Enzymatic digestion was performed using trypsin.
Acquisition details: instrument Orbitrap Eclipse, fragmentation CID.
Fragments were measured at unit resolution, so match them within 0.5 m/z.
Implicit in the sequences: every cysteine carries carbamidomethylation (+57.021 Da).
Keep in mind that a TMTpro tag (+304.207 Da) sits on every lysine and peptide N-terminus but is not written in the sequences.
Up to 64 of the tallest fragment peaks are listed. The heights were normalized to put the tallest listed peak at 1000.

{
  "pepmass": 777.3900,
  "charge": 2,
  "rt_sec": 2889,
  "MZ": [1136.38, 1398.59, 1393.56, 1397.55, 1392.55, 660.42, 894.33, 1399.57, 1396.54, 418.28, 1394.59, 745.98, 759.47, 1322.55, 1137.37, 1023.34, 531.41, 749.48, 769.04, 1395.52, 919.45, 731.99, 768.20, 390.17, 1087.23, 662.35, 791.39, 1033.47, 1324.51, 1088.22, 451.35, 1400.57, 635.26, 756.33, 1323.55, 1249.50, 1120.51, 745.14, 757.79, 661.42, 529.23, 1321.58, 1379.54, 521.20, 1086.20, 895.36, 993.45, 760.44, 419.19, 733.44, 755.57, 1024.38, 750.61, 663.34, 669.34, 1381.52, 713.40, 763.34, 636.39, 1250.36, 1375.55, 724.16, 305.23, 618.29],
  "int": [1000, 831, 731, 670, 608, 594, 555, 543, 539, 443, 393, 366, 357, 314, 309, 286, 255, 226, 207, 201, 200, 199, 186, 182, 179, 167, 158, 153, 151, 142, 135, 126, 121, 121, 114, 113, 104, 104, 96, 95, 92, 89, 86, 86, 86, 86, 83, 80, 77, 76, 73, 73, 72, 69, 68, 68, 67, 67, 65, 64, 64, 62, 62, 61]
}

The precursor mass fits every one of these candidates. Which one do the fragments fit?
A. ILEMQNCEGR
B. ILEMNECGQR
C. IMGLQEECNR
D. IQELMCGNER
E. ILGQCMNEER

It's A: ILEMQNCEGR. Matching b and y ions: 14 for A, 9 for B, 3 for C, 6 for D and 7 for E.

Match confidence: very strong
What each peak is: 1136.38 y9 | 660.42 b3 | 894.33 y7 | 418.28 b1 | 1322.55 b8 | 1137.37 y9 iso1 | 1023.34 y8 | 531.41 b2 | 919.45 b5 | 768.20 precursor-H2O^2+ | 390.17 a1 | 791.39 b4 | 1033.47 b6 | 635.26 y5 | 1323.55 b8 iso1 | 661.42 b3 iso1 | 1379.54 b9 | 521.20 y4 | 895.36 y7 iso1 | 419.19 b1 iso1 | 1024.38 y8 iso1 | 636.39 y5 iso1 | 618.29 y5-NH3